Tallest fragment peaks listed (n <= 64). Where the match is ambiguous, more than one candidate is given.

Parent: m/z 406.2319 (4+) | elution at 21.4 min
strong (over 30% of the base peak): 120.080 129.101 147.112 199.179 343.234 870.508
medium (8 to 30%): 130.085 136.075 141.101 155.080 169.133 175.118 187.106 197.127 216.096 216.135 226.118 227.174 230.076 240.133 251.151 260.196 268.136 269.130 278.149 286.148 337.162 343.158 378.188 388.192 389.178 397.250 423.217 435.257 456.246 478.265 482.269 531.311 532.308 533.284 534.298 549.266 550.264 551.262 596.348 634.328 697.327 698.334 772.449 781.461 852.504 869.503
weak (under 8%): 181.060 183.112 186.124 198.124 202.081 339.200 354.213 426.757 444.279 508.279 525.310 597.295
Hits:
#1 ILNDVSQAK[Carbamidomethyl]AQHLK (prob. 0.90)
Mods: carbamidomethylation on K9
Calculated monoisotopic mass: 1620.8948 Da
Error: +2.3 ppm
Measured neutral mass: 1620.898 Da
Residues the ladder does not order: N3-D4, S6-Q7
Fragment matches: {"y1": 147.11, "y2": 260.20, "y3": 397.25, "y4": 525.31, "y5": 596.35, "y6": 781.46, "y7": 852.50, "y7^2": 426.76, "y9^2": 534.30, "b2": 227.17, "b4": 456.25, "y1-H2O": 129.10, "y1-NH3": 130.09, "y4-NH3": 508.28, "y8-NH3^2": 482.27, "a2": 199.18, "int. AQH": 337.16, "int. LND": 343.16}

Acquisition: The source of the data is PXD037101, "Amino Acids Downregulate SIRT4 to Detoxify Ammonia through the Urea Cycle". The sample was obtained from Mus musculus. Sample conditions: material: liver; extract: carbamyl-lysine peptide immunoenrichment. Proteins were digested with trypsin. The instrument was Orbitrap Fusion Lumos, and the fragmentation method was HCD.